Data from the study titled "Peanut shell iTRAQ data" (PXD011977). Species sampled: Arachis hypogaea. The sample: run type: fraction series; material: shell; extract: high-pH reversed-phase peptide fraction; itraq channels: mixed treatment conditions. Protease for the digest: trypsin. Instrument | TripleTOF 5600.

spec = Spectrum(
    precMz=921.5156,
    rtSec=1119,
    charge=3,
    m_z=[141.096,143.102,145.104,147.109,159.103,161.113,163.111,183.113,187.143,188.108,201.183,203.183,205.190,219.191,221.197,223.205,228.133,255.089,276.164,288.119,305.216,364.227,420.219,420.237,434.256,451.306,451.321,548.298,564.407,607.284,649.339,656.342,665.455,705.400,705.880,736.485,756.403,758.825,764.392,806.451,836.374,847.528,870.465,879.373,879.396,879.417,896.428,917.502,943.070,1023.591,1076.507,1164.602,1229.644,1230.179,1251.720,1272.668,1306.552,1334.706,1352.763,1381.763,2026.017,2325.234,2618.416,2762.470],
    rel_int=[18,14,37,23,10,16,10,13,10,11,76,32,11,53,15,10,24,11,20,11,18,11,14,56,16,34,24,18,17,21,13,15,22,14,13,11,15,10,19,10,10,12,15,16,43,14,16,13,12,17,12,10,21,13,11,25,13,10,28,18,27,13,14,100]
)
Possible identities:
1) (itraq8)-DQTDDK(itraq8)VTVESAEATLK(itraq8) 0.99
Mass error: +4.9 ppm
Bond coverage: 12 of 16
Protein: Isocitrate dehydrogenase [NADP] (Ahy_A07g032256, A0A444YCA5)
Location: 52-68
Species: Arachis hypogaea
Measured neutral mass: 2761.525 Da
Marked peaks:
- int. ESA, 288.119
- b1, 420.237
- y1, 451.321
- b2, 548.298
- y2, 564.407
- b3, 649.339
- b6 2+, 656.342
- y3, 665.455
- y14 3+, 705.400
- b7 2+, 705.880
- y4, 736.485
- b8 2+, 756.403
- y5-H2O, 847.528
- b10 2+, 870.465
- b5, 879.396
- y7, 1023.591
- y9, 1251.720
- y10, 1352.763
- p 2+, 1381.763
- y16-H2O, 2325.234